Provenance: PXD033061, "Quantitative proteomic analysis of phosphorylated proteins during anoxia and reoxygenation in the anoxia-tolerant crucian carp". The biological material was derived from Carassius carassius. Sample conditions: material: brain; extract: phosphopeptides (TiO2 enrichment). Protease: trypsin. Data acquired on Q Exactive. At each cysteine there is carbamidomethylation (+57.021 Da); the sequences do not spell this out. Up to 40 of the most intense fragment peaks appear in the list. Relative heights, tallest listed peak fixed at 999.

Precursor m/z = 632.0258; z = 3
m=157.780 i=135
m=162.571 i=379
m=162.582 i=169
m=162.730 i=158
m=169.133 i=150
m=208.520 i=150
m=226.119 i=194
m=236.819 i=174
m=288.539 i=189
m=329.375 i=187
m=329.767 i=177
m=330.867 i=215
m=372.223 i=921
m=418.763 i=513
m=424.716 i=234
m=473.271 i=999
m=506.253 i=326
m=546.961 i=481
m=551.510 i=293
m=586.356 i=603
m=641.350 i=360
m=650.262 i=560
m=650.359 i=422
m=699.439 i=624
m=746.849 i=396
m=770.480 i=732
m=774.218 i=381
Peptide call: GQNQVIIEELAILTPQK
Confidence in the match: 0.90
Not ruled out: none in contention
Monoisotopic mass: 1893.0571 Da
Share of listed intensity explained: 38%
Cleavages seen: 5 of 16
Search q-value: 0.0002
Source protein: Embigin-like (LOC113080831, A0A6P6NI70)
Location: 58-74
Order not shown by the fragments: G1-L10, P15-K17
Annotated peaks:
  473.27 y4
  372.22 y3
  770.48 y7
  699.44 y6
  586.36 y5